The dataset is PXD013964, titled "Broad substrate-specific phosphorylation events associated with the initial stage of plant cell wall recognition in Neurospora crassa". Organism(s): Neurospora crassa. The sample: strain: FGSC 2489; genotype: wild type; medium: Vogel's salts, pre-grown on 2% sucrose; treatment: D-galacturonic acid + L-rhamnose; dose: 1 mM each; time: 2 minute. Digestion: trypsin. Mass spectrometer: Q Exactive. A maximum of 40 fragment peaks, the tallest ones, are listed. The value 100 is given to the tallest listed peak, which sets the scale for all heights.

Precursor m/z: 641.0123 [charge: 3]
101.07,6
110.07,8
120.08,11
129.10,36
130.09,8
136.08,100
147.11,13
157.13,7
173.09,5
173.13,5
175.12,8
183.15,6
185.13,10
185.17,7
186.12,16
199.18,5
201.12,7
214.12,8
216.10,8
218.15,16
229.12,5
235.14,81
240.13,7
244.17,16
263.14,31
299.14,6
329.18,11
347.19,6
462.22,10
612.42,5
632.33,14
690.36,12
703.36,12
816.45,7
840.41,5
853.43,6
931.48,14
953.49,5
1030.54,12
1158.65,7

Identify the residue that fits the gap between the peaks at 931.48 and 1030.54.
The residue mass of valine (V) is 99.07, which matches the gap of 99.06.

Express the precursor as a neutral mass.
1920.015 Da, the result of (m/z minus 1.00728) times 3.

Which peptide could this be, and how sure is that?
YVIATSQKVDLAGIDEAK
How sure: very high, 99%

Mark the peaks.
- 136.08: imm. Y
- 235.14: a2
- 129.10: y1-H2O
- 263.14: b2
- 218.15: y2
- 632.33: y6
- 931.48: y9
- 147.11: y1
- 703.36: y7
- 1030.54: y10
- 329.18: y3-H2O
- 462.22: y4
- 185.13: int. IA
- 130.09: y1-NH3
- 216.10: int. SQ
- 201.12: y2-NH3
- 157.13: int. IA-CO
- 816.45: y8
- 101.07: imm. Q
- 347.19: y3
- 229.12: int. DL
- 173.09: int. AT